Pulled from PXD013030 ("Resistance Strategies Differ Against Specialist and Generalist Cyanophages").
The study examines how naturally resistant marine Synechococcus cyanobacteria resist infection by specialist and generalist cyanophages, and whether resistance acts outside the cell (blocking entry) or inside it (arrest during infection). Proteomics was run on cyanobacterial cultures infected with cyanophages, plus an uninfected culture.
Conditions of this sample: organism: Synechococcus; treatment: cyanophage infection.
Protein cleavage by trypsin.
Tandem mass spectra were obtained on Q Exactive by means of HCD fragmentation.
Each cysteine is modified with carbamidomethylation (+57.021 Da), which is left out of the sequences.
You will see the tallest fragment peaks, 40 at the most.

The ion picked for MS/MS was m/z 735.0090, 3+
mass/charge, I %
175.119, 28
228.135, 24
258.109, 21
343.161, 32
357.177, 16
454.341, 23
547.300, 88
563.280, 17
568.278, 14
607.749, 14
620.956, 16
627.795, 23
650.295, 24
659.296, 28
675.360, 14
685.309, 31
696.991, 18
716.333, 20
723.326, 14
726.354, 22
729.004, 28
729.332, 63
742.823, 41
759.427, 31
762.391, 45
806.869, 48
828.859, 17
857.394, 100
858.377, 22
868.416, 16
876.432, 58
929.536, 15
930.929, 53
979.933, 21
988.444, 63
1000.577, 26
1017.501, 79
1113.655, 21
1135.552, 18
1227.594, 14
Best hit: GGLDFTKDDENINSQPFQR with a sodium ion in place of a proton (+21.982 Da); the site is not settled (confidence 90%)
Explained peaks: y1 at 175.119 | y4 at 547.300 | y5 at 675.360 | y6 at 762.391 | y7 at 876.432 | y10^2+ at 627.795 | y11^2+ at 685.309 | y12^2+ at 742.823 | y13^2+ at 806.869 | y14^2+ at 857.394 | y15^2+ at 930.929 | y16^2+ at 988.444 | y16^3+ at 659.296 | y17^3+ at 696.991 | b3 at 228.135 | b4 at 343.161 | b11^2+ at 607.749 | b15^2+ at 828.859 | y16-NH3^2+ at 979.933 | precursor-H2O^3+ at 729.004 | precursor-NH3^3+ at 729.332